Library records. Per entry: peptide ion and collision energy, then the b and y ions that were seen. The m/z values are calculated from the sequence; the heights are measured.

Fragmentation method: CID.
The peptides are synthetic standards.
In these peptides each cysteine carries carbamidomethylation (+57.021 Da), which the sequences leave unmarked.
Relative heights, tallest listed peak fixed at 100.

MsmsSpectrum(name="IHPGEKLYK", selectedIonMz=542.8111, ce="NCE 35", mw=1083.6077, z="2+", m_z=[938.509, 834.472, 737.419, 534.267, 486.269, 251.150], h=[1, 100, 1, 10, 6, 41], annotation=["b8", "y7", "y6", "b5", "y8(2+)", "b2"])

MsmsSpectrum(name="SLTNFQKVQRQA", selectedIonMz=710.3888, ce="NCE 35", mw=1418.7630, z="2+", m_z=[1202.664, 1118.607, 1046.563, 1004.564, 918.504, 857.495, 819.436, 729.437, 691.341, 666.873, 665.865, 610.331, 601.342, 563.282, 559.807, 523.785, 502.273, 459.756, 429.251, 416.214, 374.215, 302.171], h=[7, 20, 15, 35, 30, 56, 6, 55, 6, 7, 58, 19, 100, 15, 40, 3, 71, 1, 2, 8, 28, 2], annotation=["b10", "y9", "b9", "y8", "b8", "y7", "b7", "y6", "b6", "y11(2+)", "b11(2+)", "y10(2+)", "y5", "b5", "y9(2+)", "b9(2+)", "y4", "b8(2+)", "y7(2+)", "b4", "y3", "b3"])

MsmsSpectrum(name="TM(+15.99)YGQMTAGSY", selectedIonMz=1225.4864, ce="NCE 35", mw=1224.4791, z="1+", m_z=[1124.439, 1044.412, 977.403, 957.380, 900.359, 829.322, 814.340, 757.319, 728.274, 629.260, 597.234, 498.219, 469.175, 412.154, 397.172], h=[3, 77, 98, 30, 100, 38, 25, 10, 49, 23, 26, 3, 2, 3, 3], annotation=["y10", "b10", "y9", "b9", "b8", "b7", "y8", "y7", "b6", "y6", "b5", "y5", "b4", "b3", "y4"])

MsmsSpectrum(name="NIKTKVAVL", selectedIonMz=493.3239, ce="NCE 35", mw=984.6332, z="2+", m_z=[871.598, 854.546, 758.513, 755.477, 684.440, 630.419, 529.371, 457.277, 436.302, 427.777, 401.276, 379.760, 378.242, 356.229, 342.724, 231.170, 229.142, 228.134], h=[8, 28, 69, 11, 11, 22, 8, 33, 64, 100, 6, 44, 8, 6, 14, 8, 6, 19], annotation=["y8", "b8", "y7", "b7", "b6", "y6", "y5", "b4", "y8(2+)", "b8(2+)", "y4", "y7(2+)", "b7(2+)", "b3", "b6(2+)", "y2", "b4(2+)", "b2"])

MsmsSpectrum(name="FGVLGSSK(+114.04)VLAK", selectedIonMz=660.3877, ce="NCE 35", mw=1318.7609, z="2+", m_z=[1173.663, 1102.625, 1016.610, 989.541, 903.526, 890.473, 846.504, 759.472, 672.440, 648.335, 587.335, 561.303, 558.343, 508.809, 474.271, 452.267, 430.302, 423.756, 417.250, 331.234, 304.166, 218.150, 205.097], h=[11, 14, 30, 10, 100, 4, 26, 16, 8, 1, 8, 2, 12, 27, 4, 2, 8, 1, 7, 9, 27, 6, 6], annotation=["b11", "b10", "y9", "b9", "y8", "b8", "y7", "y6", "y5", "b7", "b11(2+)", "b6", "y10(2+)", "y9(2+)", "b5", "y8(2+)", "y4", "y7(2+)", "b4", "y3", "b3", "y2", "b2"])

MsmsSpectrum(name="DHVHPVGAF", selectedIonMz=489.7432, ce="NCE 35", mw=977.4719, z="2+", m_z=[813.400, 742.363, 726.393, 685.342, 627.325, 586.273, 432.230, 407.204, 393.213, 371.685, 352.162, 343.174, 294.145, 253.093, 245.114, 237.123, 166.086], h=[23, 8, 17, 27, 8, 1, 20, 100, 19, 29, 17, 6, 7, 21, 2, 6, 21], annotation=["b8", "b7", "y7", "b6", "y6", "b5", "y8(2+)", "b8(2+)", "y4", "b7(2+)", "b3", "b6(2+)", "y3", "b2", "b4(2+)", "y2", "y1"])

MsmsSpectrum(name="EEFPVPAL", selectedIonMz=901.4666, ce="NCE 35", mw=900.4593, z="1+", m_z=[770.372, 699.335, 643.381, 602.282, 503.214, 496.313, 406.161, 300.192, 259.092], h=[56, 3, 26, 100, 6, 66, 9, 35, 1], annotation=["b7", "b6", "y6", "b5", "b4", "y5", "b3", "y3", "b2"])

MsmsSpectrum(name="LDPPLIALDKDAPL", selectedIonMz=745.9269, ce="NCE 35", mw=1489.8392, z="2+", m_z=[1262.699, 955.546, 842.462, 833.513, 771.425, 720.429, 689.385, 680.380, 658.341, 649.392, 631.853, 229.118], h=[16, 2, 5, 2, 2, 2, 1, 3, 2, 5, 100, 3], annotation=["b12", "y9", "y8", "b8", "y7", "b7", "y13(2+)", "b13(2+)", "y6", "b6", "b12(2+)", "b2"])

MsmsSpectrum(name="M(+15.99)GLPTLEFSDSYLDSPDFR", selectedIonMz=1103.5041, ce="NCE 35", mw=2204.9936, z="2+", m_z=[1888.860, 1884.821, 1791.807, 1690.760, 1672.741, 1585.709, 1577.675, 1470.682, 1448.633, 1357.598, 1301.564, 1214.532, 1194.535, 1107.503, 1012.473, 1001.476, 992.476, 944.934, 905.444, 896.407, 849.410, 789.341, 758.375, 736.326, 651.286, 629.333, 621.299, 607.770, 550.256, 534.267, 437.214, 322.187, 318.148], h=[39, 10, 3, 7, 12, 17, 31, 12, 34, 8, 31, 22, 10, 2, 12, 8, 22, 100, 19, 5, 25, 2, 19, 32, 3, 12, 49, 10, 5, 34, 3, 15, 7], annotation=["y16", "b17", "y15", "y14", "b15", "b14", "y13", "b13", "y12", "b12", "y11", "y10", "b11", "b10", "y8", "y17(2+)", "b9", "y16(2+)", "b8", "y15(2+)", "y7", "y13(2+)", "b7", "y6", "y11(2+)", "b6", "y5", "y10(2+)", "y9(2+)", "y4", "y3", "y2", "b3"])